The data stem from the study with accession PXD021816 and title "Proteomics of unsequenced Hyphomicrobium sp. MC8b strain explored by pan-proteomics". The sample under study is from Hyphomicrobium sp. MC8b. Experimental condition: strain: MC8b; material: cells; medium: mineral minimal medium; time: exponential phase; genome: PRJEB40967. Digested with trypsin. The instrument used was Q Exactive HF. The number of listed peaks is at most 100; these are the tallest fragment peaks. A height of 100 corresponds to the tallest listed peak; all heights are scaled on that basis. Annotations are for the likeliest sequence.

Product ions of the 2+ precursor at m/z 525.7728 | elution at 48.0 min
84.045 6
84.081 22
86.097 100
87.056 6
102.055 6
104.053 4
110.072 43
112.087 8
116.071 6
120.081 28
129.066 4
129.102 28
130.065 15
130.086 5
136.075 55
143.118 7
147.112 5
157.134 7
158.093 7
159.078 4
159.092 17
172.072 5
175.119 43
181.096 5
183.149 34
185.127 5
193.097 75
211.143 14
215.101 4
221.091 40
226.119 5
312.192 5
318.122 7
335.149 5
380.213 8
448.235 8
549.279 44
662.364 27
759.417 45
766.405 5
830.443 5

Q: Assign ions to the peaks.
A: 86.097 [imm(L/I)], 112.087 [imm(R-NH3)], 136.075 [imm(Y)], 158.093 [y1-NH3], 175.119 [y1], 183.149 [int. PL-CO], 193.097 [a2], 211.143 [int. PL], 221.091 [b2], 312.192 [int. PLT], 318.122 [y2-NH3], 335.149 [y2], 380.213 [y6++], 448.235 [y3], 549.279 [y4], 662.364 [y5], 759.417 [y6], 830.443 [y7]

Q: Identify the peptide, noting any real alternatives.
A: GYAPLTLC[Carbamidomethyl]R
Conf.: 99%

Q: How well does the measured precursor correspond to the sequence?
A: Theoretical m/z 525.7737; mass error -1.7 ppm.

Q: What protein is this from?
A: Replication restart protein PriA (priA, A0A1I7NS77, Hyphomicrobium facile), residues 444 to 452; the same sequence is also encoded elsewhere (other genes: 1).

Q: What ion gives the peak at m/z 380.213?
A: m/z: 380.213 | Ion: y6++ | Description: the last 6 residues (PLTLCR), charge 2+